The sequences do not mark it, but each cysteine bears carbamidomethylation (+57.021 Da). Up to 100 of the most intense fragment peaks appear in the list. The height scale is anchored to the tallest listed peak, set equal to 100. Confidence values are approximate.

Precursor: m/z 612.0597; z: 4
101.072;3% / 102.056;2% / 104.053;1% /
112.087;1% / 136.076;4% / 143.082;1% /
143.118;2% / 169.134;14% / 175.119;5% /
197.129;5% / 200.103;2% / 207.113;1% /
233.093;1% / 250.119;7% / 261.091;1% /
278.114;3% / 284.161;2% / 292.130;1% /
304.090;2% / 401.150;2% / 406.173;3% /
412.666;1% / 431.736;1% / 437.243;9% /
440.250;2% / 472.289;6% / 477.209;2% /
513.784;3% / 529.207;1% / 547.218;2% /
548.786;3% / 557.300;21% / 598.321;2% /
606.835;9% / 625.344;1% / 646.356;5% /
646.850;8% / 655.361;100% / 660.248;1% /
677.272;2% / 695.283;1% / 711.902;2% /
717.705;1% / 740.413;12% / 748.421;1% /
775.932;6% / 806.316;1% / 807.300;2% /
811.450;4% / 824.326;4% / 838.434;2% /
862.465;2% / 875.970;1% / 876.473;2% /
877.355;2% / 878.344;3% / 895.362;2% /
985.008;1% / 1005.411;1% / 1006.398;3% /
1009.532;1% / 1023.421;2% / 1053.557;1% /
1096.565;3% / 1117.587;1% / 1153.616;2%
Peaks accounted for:
imm Q: 101.072
imm E: 102.056
imm M: 104.053
imm R-NH3: 112.087
imm Y: 136.076
AA internal: 143.082
PV-CO internal: 169.134
y1: 175.119
PV internal: 197.129
QA internal: 200.103
a2: 250.119
b2-NH3: 261.091
b2: 278.114
PVS internal: 284.161
YQ internal: 292.130
b3: 406.173
y8-NH3 2+: 431.736
y12 3+: 437.243
y8 2+: 440.250
y4: 472.289
b4: 477.209
y9 2+: 513.784
b5-NH3: 547.218
y10-NH3 2+: 548.786
y10 2+: 557.300
y11-NH3 2+: 598.321
y11 2+: 606.835
y12-H2O 2+: 646.356
y12-NH3 2+: 646.850
y12 2+: 655.361
b6-H2O: 677.272
b6: 695.283
y13 2+: 711.902
y14 2+: 740.413
y6-NH3: 748.421
y15 2+: 775.932
b7-H2O: 806.316
b7-NH3: 807.300
y16 2+: 811.450
b7: 824.326
y8-NH3: 862.465
y17 2+: 875.970
y17 2+ 13C: 876.473
b8-H2O: 877.355
b8-NH3: 878.344
b8: 895.362
y19 2+: 985.008
b10-H2O: 1005.411
b10-NH3: 1006.398
y9-NH3: 1009.532
b10: 1023.421
y10-NH3: 1096.565
Likeliest peptide: NYQASMEAAGIPVSFGGHRPLSR
Chance of being right: 0.99
Next best: none close
PTMs: none
Chemical formula: C106H165N33O32S
Calculated monoisotopic mass: 2444.2019 Da
Matched intensity: 93%
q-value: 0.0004
Protein: Histone deacetylase 4 (HDAC4, P56524)
Taxon: Homo sapiens
Precursor neutral mass: 2444.210 Da
Order not fixed by the main ion series: N1-Y2, S5-M6, G16-R19, P20-S22

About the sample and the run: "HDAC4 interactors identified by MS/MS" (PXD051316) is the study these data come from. The material is from Homo sapiens. Sample conditions: strain: SK-LMS-1; material: cell lysate; genotype: HDAC4-GFP expression; treatment: HDAC4-GFP pull-down (GFP-Trap beads); extract: immunoprecipitate, in-gel trypsin digest; method: nano LC-MS/MS, Top20 data-dependent acquisition. Peptides were produced with trypsin as the protease. Fragmentation method: HCD.